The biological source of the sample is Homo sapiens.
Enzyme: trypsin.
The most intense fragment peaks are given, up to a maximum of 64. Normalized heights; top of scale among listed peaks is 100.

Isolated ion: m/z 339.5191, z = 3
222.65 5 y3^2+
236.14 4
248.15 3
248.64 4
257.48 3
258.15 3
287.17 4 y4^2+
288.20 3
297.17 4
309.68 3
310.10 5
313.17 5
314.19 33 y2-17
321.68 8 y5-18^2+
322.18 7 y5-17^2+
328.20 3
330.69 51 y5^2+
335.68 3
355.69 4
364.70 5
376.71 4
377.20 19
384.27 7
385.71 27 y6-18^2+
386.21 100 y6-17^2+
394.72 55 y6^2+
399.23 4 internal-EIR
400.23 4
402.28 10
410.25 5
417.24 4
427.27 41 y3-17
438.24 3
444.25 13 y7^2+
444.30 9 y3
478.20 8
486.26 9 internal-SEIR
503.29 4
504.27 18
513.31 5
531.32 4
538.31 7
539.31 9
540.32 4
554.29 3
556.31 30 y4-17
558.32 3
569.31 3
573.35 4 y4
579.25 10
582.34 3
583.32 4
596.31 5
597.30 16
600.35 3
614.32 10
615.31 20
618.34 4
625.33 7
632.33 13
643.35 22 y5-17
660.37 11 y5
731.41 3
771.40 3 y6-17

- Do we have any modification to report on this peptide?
  Nope.

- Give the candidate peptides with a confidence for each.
  EVQSEIRR, 95%